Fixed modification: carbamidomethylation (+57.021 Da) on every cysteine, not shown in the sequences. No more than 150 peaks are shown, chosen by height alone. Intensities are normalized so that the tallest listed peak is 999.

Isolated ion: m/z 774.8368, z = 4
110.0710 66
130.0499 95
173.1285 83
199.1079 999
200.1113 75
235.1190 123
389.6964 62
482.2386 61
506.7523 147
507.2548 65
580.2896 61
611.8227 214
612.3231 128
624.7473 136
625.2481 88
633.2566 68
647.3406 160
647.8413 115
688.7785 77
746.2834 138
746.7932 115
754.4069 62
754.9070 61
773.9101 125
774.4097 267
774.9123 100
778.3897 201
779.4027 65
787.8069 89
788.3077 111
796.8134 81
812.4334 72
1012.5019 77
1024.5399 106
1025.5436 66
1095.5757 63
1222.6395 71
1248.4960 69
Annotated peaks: nothing assigned
Matches: no confident match
Neutral mass: 3095.318 Da

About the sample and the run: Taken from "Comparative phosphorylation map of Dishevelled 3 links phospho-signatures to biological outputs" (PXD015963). Biological source: Homo sapiens. Experimental condition: strain: HEK293T; material: cells, anti-FLAG immunoprecipitate (DVL3 gel band); genotype: FLAG-DVL3 overexpression; treatment: PLK1 co-expression; extract: TiO2 phosphopeptide enrichment. The proteins were cleaved with trypsin. Mass spectrometer: LTQ Orbitrap Elite. Fragmentation method: HCD.